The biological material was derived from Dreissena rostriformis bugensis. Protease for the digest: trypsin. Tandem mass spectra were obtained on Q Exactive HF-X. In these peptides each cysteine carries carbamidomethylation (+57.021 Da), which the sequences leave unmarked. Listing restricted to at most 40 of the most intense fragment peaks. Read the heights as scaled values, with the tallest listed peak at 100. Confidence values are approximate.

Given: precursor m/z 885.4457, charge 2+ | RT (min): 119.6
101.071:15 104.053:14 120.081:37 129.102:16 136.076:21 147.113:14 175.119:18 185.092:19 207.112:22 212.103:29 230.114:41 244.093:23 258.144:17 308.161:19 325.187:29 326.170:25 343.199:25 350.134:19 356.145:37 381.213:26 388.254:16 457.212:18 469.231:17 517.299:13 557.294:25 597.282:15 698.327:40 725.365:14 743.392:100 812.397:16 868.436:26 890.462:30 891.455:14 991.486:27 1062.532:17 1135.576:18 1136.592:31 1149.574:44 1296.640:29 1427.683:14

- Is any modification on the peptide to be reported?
  No, none.

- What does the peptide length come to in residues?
  It contains 15 residues.

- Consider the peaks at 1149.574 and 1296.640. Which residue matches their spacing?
  Peak-to-peak difference 147.066; matches phenylalanine (F), residue mass 147.068.

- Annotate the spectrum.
  y_1 +K 147.113 | y_3 +IQ 388.254 | y_4 +E 517.299 | y_6 +PE 743.392 | y_7 +F 890.462 | y_9 +AT 1062.532 | y_10 +S 1149.574 | y_11 +F 1296.640 | y_12 +M 1427.683 | b_2 +QT 230.114 | b_3 +L 343.199 | y_1-H2O 129.102 | y_2-NH3 258.144 | y_14-H2O²⁺ 812.397 | b_2-H2O 212.103 | b_3-H2O 325.187 | b_3-NH3 326.170 | b_4-NH3 457.212 | a_1 101.071 | internal PEE 356.145 | internal PEEI 469.231 | internal PEEIQ 597.282 | M immonium 104.053 | F immonium 120.081

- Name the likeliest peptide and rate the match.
  QTLMFSATFPEEIQK
Confidence in the match: 0.99

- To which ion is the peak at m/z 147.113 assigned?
  That's y_1 at m/z 147.113, in other words the last residue (K), charge 1+.